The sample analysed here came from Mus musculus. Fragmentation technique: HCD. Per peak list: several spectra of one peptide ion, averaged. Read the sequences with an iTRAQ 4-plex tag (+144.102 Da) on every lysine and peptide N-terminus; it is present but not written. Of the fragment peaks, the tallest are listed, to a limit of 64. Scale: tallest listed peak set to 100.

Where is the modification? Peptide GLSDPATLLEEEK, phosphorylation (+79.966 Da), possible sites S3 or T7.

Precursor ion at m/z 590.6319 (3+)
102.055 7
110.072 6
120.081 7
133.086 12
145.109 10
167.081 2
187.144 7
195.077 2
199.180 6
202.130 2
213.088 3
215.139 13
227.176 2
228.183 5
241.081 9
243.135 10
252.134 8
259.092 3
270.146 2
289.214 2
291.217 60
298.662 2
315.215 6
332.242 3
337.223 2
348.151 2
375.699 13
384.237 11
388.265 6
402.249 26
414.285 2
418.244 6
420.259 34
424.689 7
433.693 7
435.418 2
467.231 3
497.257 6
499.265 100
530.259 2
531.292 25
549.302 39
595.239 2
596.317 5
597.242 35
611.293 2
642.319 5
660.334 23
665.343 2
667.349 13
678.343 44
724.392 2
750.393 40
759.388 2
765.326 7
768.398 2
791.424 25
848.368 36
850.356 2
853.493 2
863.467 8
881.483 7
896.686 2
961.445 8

Localized to S3: GLS[Phospho]DPATLLEEEK. There is a fit between b4 at 597.242 and b6 at 765.326 and S3, and none between b4 at 597.242 and b6 at 765.326 and T7.

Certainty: 99%
Marked peaks: y1 at 291.22; y2 at 420.26; y3 at 549.30; y4 at 678.34; y5 at 791.42; b1 at 202.13; b2 at 315.22; b4 at 597.24; b6 at 765.33; y2-H2O at 402.25; y3-H2O at 531.29; y4-H2O at 660.33; b3-H3PO4 at 384.24; b4-H3PO4 at 499.27; b5-H3PO4 at 596.32; b6-H3PO4 at 667.35; b7-H3PO4 at 768.40; b7-H2O at 848.37; b8-H3PO4 at 881.48; b8-H2O at 961.45; internal TL-CO at 187.14; internal LL-CO at 199.18; internal DP at 213.09; internal TL at 215.14; internal LL at 227.18; internal EE-H2O at 241.08; internal LE at 243.14; internal PAT-H2O at 252.13; internal EE at 259.09; internal PAT at 270.15; immonium E at 102.06; tag ion at 145.11